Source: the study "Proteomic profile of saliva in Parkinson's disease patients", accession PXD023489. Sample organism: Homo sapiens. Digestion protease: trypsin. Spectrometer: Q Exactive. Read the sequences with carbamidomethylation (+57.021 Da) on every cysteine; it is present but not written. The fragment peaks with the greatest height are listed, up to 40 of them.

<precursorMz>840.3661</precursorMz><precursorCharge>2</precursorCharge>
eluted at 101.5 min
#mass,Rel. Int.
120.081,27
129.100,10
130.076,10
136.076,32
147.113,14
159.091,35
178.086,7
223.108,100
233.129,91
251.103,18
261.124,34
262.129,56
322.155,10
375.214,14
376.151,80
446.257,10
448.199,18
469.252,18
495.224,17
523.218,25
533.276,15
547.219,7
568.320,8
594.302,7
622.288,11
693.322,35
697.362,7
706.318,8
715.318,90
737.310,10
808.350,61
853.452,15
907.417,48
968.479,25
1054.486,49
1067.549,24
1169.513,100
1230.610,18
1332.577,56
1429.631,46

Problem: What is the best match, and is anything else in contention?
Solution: SYPYDFVDCSAIDK, 0.99

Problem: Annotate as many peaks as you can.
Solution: 120.08 (immonium F), 129.10 (y1-H2O+), 136.08 (immonium Y), 147.11 (y1+), 223.11 (a2+), 233.13 (internal-YP-CO), 251.10 (b2+), 261.12 (internal-YP), 376.15 (internal-PYD), 446.26 (y4+), 523.22 (internal-PYDF), 622.29 (internal-PYDFV), 693.32 (y6+), 706.32 (y12-H2O++), 715.32 (y12++), 737.31 (internal-PYDFVD), 808.35 (y7+), 907.42 (y8+), 1054.49 (y9+), 1169.51 (y10+), 1332.58 (y11+), 1429.63 (y12+)

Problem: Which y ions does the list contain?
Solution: y1, y4, y6, y7, y8, y9, y10, y11 and y12.

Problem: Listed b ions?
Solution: b2.

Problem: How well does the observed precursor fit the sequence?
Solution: Since the calculated m/z is 840.3665, the error works out to -0.5 ppm.

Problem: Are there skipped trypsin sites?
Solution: None were missed.